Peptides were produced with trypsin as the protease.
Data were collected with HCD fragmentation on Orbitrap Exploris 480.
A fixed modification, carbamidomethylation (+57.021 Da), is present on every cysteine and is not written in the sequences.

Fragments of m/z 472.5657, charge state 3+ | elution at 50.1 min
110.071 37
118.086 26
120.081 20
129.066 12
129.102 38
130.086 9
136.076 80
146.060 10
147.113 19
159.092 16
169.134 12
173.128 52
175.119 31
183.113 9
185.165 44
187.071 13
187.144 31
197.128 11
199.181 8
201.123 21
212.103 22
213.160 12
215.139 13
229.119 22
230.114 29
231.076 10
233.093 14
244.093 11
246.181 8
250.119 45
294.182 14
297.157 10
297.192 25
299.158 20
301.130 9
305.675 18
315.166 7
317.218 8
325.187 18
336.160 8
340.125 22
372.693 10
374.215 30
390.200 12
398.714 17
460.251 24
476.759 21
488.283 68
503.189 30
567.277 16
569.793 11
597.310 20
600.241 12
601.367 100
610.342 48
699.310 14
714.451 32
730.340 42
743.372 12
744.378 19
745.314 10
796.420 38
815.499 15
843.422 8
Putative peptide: NYGEGVWHVAQR
Estimated confidence: confident, 99%
Modified residues: none
Formula: C63H90N20O18
Error: +0.8 ppm
Explained intensity: 31%
Backbone bonds with an ion: 6 of 11
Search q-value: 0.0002
Measured neutral mass: 1414.675 Da
Ions assigned: 110.071 (imm. H), 136.076 (imm. Y), 159.092 (imm. W), 175.119 (y1), 244.093 (internal-GEG), 250.119 (a2), 305.675 (y5++), 374.215 (y3), 390.200 (y6-NH3++), 398.714 (y6++), 476.759 (y8++), 503.189 (b5-H2O), 569.793 (y10++), 610.342 (y5), 796.420 (y6)